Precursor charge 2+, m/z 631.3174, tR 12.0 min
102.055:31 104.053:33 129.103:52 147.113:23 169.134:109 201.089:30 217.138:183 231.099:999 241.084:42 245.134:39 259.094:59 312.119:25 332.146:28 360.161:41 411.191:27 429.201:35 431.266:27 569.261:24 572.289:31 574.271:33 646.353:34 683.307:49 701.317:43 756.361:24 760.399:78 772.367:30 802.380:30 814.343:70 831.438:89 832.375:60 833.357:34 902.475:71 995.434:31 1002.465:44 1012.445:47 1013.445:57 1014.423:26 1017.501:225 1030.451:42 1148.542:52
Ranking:
* IMDAANNTGGAVK (prob. 0.99)
Modified residues: none
Molecular formula: C51H88N16O19S
Theoretical neutral mass: 1260.6132 Da
Explained intensity: 34%
From protein: Small ribosomal subunit protein uS7 (rpsG, A0A1M6LYQ8)
Neutral mass: 1260.620 Da
Peptide ends: one end was not made by the enzyme
Peak identities: 147.113 -> y(1); 431.266 -> y(5); 646.353 -> y(7); 760.399 -> y(8); 831.438 -> y(9); 902.475 -> y(10); 1017.501 -> y(11); 1148.542 -> y(12); 245.134 -> b(2); 360.161 -> b(3); 129.103 -> y(1)-H2O; 814.343 -> b(8)-NH3; 217.138 -> a(2); 104.053 -> Imm-M

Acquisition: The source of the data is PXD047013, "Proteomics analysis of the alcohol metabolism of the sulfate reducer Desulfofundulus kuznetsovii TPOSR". The sample was prepared from Desulfofundulus sp. TPOSR. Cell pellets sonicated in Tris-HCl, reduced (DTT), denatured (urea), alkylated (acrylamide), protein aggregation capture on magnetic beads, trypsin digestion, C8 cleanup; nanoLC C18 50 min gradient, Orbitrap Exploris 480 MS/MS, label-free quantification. The sample: strain: TPOSR (DSM 110707); genome: GCF_011393055.1; material: cells; treatment: methanol (20 mM) as electron donor; time: mid-exponential phase. Protein digestion was performed with trypsin. Precursors were fragmented using HCD; instrument: Orbitrap Exploris 480.